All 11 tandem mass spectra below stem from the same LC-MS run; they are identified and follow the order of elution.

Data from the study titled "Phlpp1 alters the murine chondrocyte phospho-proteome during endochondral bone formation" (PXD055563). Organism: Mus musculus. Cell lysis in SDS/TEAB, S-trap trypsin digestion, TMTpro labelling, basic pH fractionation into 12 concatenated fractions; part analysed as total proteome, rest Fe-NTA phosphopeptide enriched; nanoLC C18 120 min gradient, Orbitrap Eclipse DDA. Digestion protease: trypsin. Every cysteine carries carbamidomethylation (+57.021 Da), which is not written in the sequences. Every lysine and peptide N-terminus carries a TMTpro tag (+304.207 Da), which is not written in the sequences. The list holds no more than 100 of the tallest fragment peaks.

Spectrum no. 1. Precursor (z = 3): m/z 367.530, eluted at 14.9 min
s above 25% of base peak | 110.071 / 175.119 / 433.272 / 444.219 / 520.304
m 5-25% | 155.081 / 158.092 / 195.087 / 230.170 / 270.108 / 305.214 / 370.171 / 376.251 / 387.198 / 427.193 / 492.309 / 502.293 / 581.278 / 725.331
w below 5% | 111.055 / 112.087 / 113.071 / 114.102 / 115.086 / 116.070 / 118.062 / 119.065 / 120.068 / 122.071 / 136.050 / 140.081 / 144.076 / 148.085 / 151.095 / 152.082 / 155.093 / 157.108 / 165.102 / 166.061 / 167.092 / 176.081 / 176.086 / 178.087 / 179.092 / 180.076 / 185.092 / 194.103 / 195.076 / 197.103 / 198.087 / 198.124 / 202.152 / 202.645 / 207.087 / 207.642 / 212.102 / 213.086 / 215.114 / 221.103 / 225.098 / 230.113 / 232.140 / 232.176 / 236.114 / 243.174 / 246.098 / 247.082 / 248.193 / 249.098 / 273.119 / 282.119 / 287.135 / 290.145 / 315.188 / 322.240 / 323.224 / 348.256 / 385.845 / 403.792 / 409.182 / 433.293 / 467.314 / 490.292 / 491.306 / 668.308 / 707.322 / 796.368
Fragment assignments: imm. H = 110.071 | y4 = 444.219 | y1 = 175.119 | b3 = 520.304 | b2 = 433.272 | cleaved tag = 305.214 | a3 = 492.309 | b1 = 376.251 | y5 = 581.278 | y3 = 387.198 | y4-NH3 = 427.193 | y7 = 725.331 | y1-NH3 = 158.092 | internal HG = 195.087 | b3-H2O = 502.293 | internal GPD = 270.108 | y3-NH3 = 370.171 | internal GP = 155.081 | y2-NH3 = 273.119 | a1 = 348.256 | internal PD = 213.086 | imm. R-NH3 = 112.087 | y2 = 290.145 | internal HG-CO = 167.092 | internal SH-CO = 197.103 | internal SH = 225.098 | y6 = 668.308 | internal GSH = 282.119 | y7-H2O = 707.322 | internal PD-CO = 185.092 | y1-H2O = 157.108 | y3++ = 194.103 | internal SH-H2O = 207.087
Peptide matches: {"AGSHGPDR": "99%"}
Modified residues: only the fixed ones; Backbone bonds with an ion: 7 of 7; Observed mass: 1099.568 Da

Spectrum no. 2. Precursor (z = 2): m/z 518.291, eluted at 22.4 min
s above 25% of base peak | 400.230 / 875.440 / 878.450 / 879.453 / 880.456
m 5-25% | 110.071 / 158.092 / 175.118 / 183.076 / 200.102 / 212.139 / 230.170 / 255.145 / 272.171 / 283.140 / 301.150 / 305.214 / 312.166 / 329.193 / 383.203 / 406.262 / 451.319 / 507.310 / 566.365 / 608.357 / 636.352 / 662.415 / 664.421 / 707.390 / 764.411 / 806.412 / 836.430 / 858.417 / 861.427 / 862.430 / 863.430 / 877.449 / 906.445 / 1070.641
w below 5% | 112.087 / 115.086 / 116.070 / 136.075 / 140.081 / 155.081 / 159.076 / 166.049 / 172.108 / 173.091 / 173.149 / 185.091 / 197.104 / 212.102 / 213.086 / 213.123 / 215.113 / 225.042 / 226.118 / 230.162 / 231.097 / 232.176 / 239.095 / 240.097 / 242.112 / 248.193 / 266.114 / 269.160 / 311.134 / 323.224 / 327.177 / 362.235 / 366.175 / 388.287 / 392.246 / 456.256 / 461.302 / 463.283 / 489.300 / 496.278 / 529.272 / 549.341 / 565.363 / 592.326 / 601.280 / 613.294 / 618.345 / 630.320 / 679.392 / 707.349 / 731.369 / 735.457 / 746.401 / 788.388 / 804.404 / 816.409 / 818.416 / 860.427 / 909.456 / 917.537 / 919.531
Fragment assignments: y4 = 400.230 | y2-NH3 = 255.145 | y3 = 329.193 | y1 = 175.118 | b3 = 636.352 | y3-NH3 = 312.166 | b5 = 764.411 | y1-NH3 = 158.092 | b4 = 707.390 | cleaved tag = 305.214 | y4-NH3 = 383.203 | b1 = 406.262 | a3 = 608.357 | y2 = 272.171 | b2 = 507.310 | imm. R-NH3 = 112.087 | y6 = 630.320 | y5 = 529.272 | b3-H2O = 618.345 | b2-H2O = 489.300 | internal AGP = 226.118 | b5-H2O = 746.401 | a4 = 679.392 | y6-NH3 = 613.294
Peptide matches: {"TTEAGPR": "99%"}
Modified residues: only the fixed ones; Backbone bonds with an ion: 6 of 6; Observed mass: 1034.567 Da

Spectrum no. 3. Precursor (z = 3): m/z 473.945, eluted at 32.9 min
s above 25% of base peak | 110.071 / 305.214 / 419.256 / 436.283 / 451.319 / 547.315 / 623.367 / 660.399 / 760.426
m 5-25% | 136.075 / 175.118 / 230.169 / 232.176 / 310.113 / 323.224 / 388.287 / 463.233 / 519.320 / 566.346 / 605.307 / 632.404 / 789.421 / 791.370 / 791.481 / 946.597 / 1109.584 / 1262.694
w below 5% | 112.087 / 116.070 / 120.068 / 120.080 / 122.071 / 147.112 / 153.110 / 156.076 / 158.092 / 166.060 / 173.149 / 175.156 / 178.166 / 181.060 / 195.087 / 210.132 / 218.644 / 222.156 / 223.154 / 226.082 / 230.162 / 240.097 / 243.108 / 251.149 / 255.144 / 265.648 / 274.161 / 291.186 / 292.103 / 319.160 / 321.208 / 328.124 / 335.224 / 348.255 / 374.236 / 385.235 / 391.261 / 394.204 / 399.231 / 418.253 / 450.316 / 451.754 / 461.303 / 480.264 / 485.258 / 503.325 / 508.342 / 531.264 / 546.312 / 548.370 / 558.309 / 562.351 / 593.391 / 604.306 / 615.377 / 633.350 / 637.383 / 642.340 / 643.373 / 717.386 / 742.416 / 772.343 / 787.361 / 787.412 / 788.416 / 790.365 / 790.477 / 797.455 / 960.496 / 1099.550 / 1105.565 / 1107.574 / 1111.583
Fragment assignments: b2 = 547.315 | imm. H = 110.071 | b1 = 419.256 | y3 = 623.367 | y1 = 451.319 | b3 = 660.399 | y4 = 760.426 | cleaved tag = 305.214 | a2 = 519.320 | a3 = 632.404 | y2 = 566.346 | internal HGD = 310.113 | internal HG = 195.087 | a1 = 391.261 | internal LH = 251.149 | b4 = 797.455 | b6++ = 485.258 | b3-NH3 = 643.373 | b4++ = 399.231 | y4-H2O = 742.416 | internal LH-CO = 223.154
Peptide matches: {"NQLHGDK": "99%"}
Modified residues: only the fixed ones; Backbone bonds with an ion: 6 of 6; Observed mass: 1418.813 Da

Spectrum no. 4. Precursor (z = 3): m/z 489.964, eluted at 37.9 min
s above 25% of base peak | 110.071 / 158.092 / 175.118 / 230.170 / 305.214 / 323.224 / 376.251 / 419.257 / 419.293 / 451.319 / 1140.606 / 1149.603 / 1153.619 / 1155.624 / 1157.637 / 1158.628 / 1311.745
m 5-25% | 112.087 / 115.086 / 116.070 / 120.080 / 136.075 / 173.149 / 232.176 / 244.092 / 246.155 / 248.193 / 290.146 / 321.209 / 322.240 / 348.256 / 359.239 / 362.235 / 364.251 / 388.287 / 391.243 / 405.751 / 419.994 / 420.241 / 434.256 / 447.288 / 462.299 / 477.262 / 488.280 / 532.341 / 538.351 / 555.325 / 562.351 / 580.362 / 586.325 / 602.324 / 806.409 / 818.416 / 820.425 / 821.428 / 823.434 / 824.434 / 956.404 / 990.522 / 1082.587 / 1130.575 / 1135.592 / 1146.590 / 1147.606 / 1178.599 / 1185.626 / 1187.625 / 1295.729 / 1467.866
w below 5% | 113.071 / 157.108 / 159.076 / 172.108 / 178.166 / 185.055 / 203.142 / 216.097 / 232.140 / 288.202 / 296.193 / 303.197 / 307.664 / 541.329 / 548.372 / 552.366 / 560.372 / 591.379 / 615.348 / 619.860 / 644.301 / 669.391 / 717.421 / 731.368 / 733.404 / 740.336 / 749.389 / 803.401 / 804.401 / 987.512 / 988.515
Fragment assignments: y1 = 175.118 | cleaved tag = 305.214 | y1-NH3 = 158.092 | precursor = 1467.866 | b4++ = 555.325 | y3 = 359.239 | y4 = 488.280 | y5 = 602.324 | imm. R-NH3 = 112.087 | y2 = 288.202 | y1-H2O = 157.108 | y6 = 731.368
Peptide matches: {"KENEALR": "90%"}
Modified residues: only the fixed ones; Backbone bonds with an ion: 6 of 6; Observed mass: 1466.870 Da

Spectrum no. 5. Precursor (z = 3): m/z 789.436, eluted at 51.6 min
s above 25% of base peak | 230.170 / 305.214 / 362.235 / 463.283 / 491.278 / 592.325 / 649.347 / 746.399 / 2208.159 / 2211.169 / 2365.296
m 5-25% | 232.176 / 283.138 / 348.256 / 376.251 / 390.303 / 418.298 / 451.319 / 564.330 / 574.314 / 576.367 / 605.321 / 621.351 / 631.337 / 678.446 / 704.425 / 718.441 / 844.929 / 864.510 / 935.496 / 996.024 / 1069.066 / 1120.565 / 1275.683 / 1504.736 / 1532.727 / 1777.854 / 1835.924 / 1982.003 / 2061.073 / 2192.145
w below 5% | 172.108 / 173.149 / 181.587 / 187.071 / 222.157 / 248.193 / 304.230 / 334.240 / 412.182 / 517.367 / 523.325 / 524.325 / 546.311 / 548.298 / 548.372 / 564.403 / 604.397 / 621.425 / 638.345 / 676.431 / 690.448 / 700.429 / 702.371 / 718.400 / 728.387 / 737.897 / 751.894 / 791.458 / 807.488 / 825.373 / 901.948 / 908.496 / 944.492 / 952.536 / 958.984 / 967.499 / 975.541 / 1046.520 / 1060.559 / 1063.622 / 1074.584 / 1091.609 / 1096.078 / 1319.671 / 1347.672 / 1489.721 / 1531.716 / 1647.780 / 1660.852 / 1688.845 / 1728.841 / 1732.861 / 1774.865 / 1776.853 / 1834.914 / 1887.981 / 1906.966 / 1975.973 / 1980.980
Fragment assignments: b2 = 463.283 | cleaved tag = 305.214 | b1 = 376.251 | y1 = 451.319 | b4 = 704.425 | a1 = 348.256 | y6 = 864.510 | y4 = 678.446 | b3 = 576.367 | y10 = 1275.683 | y17++ = 996.024 | b14++ = 844.929 | b8++ = 546.311 | b8-NH3 = 1074.584 | y3 = 621.425 | a3 = 548.372 | b16++ = 901.948 | b5 = 791.458 | y3-NH3 = 604.397 | y2 = 564.403 | b14 = 1688.845 | y10++ = 638.345 | b8 = 1091.609 | a4 = 676.431 | a14 = 1660.852 | y7-H2O = 975.541 | y5 = 807.488 | b15-NH3 = 1728.841 | b12++ = 751.894 | a8 = 1063.622
Peptide matches: {"ASLQSGSRPGQEGEGGLK": "99%"}
Modified residues: only the fixed ones; Backbone bonds with an ion: 12 of 17; Observed mass: 2365.286 Da

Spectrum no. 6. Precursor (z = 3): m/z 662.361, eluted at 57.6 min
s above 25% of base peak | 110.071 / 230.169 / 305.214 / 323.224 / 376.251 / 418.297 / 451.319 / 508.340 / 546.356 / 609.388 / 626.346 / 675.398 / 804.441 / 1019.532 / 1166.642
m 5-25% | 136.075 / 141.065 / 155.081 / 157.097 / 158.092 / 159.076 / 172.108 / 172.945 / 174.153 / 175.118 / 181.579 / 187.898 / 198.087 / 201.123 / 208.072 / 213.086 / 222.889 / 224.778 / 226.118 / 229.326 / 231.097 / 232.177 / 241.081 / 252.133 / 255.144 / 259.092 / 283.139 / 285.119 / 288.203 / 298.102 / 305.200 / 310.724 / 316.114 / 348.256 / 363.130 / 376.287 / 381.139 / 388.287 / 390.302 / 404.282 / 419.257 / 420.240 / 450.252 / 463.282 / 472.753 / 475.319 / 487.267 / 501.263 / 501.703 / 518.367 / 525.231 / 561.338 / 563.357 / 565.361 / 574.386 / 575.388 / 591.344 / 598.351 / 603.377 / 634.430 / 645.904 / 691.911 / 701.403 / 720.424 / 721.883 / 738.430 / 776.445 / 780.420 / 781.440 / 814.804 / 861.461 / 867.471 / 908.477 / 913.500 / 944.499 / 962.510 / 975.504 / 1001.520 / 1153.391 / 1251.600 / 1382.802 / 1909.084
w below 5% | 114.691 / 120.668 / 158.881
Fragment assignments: y2 = 508.340 | cleaved tag = 305.214 | y1 = 451.319 | b1 = 418.297 | y3 = 609.388 | b3 = 675.398 | b2 = 546.356 | b7 = 1019.532 | b4 = 804.441 | y4 = 738.430 | b5 = 861.461 | y5 = 867.471 | b7-H2O = 1001.520 | a1 = 390.302 | b6 = 962.510 | y3++ = 305.200 | y4-H2O = 720.424 | internal EEG-H2O = 298.102 | internal EEG = 316.114 | b6-H2O = 944.499 | a4 = 776.445
Peptide matches: {"IQEEGTGVEETGK": "99%"}
Modified residues: only the fixed ones; Backbone bonds with an ion: 12 of 12; Observed mass: 1984.061 Da

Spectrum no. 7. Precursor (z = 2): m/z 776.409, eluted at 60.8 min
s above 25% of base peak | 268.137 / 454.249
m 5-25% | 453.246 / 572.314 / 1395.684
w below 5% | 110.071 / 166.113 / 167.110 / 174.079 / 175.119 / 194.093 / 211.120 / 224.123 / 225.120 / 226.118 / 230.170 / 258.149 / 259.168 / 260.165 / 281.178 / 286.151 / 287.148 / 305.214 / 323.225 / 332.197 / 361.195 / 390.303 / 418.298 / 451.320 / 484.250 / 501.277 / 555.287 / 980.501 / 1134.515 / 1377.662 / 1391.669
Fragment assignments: y5 = 572.314 | cleaved tag = 305.214 | y1 = 175.119 | b6 = 980.501 | b1 = 418.298 | y4 = 501.277 | y4-NH3 = 484.250 | a1 = 390.303 | y10 = 1134.515 | y5-NH3 = 555.287
Peptide matches: {"LCSSLDAPQTR": "90%"}
Modified residues: only the fixed ones; Backbone bonds with an ion: 4 of 10; Observed mass: 1550.803 Da

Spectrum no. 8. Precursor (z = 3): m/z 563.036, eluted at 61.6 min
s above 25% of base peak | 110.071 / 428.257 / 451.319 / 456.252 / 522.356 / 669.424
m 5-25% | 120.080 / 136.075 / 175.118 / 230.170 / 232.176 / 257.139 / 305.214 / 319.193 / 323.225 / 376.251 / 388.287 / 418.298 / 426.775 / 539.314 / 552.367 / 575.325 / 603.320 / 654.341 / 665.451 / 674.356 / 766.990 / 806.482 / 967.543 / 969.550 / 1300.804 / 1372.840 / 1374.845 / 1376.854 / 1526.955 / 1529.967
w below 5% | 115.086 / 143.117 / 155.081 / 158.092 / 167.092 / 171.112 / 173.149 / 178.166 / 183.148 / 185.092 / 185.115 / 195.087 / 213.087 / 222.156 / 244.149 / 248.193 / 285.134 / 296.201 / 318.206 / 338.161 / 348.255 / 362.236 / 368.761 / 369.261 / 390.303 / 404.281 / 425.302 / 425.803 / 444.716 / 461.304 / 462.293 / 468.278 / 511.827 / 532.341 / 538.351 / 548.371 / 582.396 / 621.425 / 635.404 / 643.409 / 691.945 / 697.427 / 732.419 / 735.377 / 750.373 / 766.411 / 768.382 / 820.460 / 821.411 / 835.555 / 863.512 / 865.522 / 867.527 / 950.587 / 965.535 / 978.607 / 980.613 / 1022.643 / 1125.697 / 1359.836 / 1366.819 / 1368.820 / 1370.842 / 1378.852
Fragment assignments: y1 = 451.319 | cleaved tag = 305.214 | y2 = 552.367 | y3 = 665.451 | b2++ = 426.775 | y5 = 835.555 | b3++ = 462.293 | b4++ = 511.827 | b1++ = 369.261 | y6 = 950.587 | b4 = 1022.643
Peptide matches: {"KDAVLTK": "90%"}
Modified residues: only the fixed ones; Backbone bonds with an ion: 6 of 6; Observed mass: 1686.086 Da

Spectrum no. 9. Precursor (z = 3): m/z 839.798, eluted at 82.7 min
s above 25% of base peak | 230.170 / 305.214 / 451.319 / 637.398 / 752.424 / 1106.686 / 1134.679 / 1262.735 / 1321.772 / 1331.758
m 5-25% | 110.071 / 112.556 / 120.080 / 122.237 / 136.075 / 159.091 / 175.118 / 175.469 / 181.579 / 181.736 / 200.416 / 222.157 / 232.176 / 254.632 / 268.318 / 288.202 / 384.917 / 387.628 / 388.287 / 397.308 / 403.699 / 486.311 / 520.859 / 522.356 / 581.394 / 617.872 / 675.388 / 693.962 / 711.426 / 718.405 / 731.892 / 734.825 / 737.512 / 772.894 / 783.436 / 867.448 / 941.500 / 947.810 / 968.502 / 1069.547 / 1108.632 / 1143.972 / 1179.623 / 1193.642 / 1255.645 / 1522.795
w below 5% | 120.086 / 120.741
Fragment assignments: y1 = 451.319 | y2 = 637.398 | b5 = 1262.735 | cleaved tag = 305.214 | b6-H2O = 1331.758 | y3 = 752.424 | a4 = 1106.686 | b4 = 1134.679 | b6++ = 675.388 | b3++ = 486.311 | imm. F = 120.080 | y4 = 867.448 | imm. Y = 136.075 | y5 = 968.502 | b1 = 737.512 | y6 = 1069.547 | y8 = 1255.645 | imm. W = 159.091
Peptide matches: {"KFSYQSVTTDDWK": "99%"}
Modified residues: only the fixed ones; Backbone bonds with an ion: 11 of 12; Observed mass: 2516.372 Da

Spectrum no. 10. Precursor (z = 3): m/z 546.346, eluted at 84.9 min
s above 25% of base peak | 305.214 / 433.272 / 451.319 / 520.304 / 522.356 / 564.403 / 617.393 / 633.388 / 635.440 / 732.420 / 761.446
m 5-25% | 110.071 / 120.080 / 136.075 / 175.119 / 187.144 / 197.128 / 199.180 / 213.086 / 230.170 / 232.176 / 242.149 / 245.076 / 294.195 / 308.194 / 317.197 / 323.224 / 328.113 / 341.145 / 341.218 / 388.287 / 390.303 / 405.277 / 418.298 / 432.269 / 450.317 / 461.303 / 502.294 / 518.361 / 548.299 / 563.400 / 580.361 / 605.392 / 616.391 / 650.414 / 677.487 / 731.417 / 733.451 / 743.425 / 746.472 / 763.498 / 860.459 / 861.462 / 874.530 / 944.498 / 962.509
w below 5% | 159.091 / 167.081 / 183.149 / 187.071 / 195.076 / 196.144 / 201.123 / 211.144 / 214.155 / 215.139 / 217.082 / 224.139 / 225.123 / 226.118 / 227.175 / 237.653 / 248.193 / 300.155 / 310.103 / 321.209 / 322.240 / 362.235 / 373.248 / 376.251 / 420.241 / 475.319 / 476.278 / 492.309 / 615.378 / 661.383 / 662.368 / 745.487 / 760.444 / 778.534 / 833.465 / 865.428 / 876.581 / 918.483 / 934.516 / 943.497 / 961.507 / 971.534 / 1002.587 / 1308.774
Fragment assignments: y1 = 451.319 | b5 = 761.446 | b3 = 520.304 | y2 = 522.356 | b4 = 633.388 | y3 = 635.440 | cleaved tag = 305.214 | b3-H2O = 502.294 | b6 = 874.530 | a4 = 605.392 | y4 = 763.498 | y4-NH3 = 746.472 | a5 = 733.451 | y7+++ = 373.248 | b7 = 1002.587 | a3 = 492.309 | b1 = 362.235 | b4-H2O = 615.378 | y5 = 876.581 | y4-H2O = 745.487
Peptide matches: {"GGTLQIQLAK": "99%"}
Modified residues: only the fixed ones; Backbone bonds with an ion: 8 of 9; Observed mass: 1636.016 Da

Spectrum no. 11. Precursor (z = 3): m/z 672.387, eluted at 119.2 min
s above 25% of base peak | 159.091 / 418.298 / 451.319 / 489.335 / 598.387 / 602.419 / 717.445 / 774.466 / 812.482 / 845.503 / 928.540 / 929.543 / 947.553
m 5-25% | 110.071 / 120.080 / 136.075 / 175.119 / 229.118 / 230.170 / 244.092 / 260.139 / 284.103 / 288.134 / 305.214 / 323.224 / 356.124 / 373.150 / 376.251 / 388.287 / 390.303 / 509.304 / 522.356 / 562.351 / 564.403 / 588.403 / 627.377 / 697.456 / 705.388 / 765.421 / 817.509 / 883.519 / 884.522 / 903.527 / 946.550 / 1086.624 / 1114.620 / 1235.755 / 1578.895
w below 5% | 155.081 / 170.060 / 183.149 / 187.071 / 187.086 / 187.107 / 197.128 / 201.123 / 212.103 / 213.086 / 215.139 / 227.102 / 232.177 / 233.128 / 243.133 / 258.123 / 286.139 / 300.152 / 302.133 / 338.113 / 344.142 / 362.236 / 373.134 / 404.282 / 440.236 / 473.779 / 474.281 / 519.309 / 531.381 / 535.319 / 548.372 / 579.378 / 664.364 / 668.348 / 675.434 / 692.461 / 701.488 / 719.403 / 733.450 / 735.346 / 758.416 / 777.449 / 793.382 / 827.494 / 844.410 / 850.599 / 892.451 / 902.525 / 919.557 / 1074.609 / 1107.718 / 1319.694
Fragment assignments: y2 = 598.387 | imm. W = 159.091 | y1 = 451.319 | b6 = 845.503 | b5 = 774.466 | b4 = 717.445 | b2 = 489.335 | b1 = 418.298 | b7-H2O iso1 = 929.543 | b3 = 602.419 | b7-H2O = 928.540 | y4 = 812.482 | b7 = 946.550 | imm. F = 120.080 | b8-H2O = 1114.620 | cleaved tag = 305.214 | a6 = 817.509 | y3 = 697.456 | internal TW = 288.134 | a1 = 390.303 | internal WAD = 373.150 | internal TW-CO = 260.139 | internal LD = 229.118 | internal DGA = 244.092 | y5 = 883.519 | internal WA = 258.123 | internal LD-CO = 201.123 | internal ALD = 300.152 | internal LDG = 286.139 | internal AD = 187.071 | b6-H2O = 827.494
Peptide matches: {"LALDGATWADVFK": "99%"}
Modified residues: only the fixed ones; Backbone bonds with an ion: 12 of 12; Observed mass: 2014.139 Da